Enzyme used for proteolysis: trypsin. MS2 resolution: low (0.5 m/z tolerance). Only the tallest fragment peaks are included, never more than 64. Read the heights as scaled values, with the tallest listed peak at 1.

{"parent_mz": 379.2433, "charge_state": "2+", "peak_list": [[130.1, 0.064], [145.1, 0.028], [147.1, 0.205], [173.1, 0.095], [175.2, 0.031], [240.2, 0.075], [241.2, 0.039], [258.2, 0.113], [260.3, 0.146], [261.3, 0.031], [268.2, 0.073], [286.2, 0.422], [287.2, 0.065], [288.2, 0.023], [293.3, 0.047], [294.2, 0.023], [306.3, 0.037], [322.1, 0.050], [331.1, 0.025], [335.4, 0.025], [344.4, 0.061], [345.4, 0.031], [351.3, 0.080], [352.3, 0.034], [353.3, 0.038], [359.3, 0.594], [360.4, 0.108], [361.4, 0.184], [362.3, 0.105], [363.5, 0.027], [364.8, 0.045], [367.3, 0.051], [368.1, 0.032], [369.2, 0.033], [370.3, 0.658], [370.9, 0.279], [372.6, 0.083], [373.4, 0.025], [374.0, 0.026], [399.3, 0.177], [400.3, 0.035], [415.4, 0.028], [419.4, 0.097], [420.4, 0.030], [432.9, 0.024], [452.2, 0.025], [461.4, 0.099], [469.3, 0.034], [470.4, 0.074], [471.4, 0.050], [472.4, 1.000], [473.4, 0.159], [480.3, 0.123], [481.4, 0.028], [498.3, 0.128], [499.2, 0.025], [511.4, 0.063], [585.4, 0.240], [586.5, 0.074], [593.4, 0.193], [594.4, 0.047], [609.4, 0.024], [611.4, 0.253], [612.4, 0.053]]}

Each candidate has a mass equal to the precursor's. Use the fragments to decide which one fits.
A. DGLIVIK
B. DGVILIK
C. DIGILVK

Pick A, DGLIVIK. Matching b and y ions: 12 for A, 9 for B and 7 for C.

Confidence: 90%
Other possibilities: DGIIVIK (10%)
Annotation for the first candidate: 130.1 y1-NH3, 145.1 a2, 147.1 y1, 173.1 b2, 258.2 a3, 260.3 y2, 268.2 b3-H2O, 286.2 b3, 359.3 y3, 360.4 y3 isotope, 370.3 p-H2O 2+, 399.3 b4, 400.3 b4 isotope, 472.4 y4, 473.4 y4 isotope, 480.3 b5-H2O, 481.4 b5-H2O isotope, 498.3 b5, 499.2 b5 isotope, 585.4 y5, 586.5 y5 isotope, 593.4 b6-H2O, 594.4 b6-H2O isotope, 611.4 b6, 612.4 b6 isotope